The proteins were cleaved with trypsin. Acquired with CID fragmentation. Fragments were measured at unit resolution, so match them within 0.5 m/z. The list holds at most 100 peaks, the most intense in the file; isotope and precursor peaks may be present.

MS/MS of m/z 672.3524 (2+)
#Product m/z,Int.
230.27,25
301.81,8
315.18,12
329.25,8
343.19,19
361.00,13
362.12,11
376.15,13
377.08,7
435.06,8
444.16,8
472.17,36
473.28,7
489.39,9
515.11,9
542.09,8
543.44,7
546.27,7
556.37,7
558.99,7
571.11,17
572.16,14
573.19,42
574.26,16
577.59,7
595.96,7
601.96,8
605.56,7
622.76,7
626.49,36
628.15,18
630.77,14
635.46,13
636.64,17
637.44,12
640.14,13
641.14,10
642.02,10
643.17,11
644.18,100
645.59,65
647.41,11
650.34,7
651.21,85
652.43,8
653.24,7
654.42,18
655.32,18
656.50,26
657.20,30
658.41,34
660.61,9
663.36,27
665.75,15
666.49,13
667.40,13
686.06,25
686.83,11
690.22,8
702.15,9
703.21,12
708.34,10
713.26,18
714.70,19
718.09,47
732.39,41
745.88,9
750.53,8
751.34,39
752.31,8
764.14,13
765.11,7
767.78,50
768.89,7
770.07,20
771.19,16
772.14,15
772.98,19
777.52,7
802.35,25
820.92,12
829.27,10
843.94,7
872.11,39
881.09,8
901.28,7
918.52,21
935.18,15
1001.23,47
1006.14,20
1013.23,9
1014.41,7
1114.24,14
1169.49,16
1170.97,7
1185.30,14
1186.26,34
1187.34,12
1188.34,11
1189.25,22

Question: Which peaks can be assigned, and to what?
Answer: a1 315.18; b1 343.19; a2 444.16; b2 472.17; b2 13C 473.28; b3 571.11; precursor-H2O++ 663.36; b4 718.09; y6 772.98; y7 872.11; b6 935.18; y8 1001.23; b7 1006.14; b8 1169.49

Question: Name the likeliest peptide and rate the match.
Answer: {"[TMT6plex]-IEVFGC[Carbamidomethyl]AYR": 0.98}

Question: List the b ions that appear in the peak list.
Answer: b1, b2, b3, b4, b6, b7 and b8.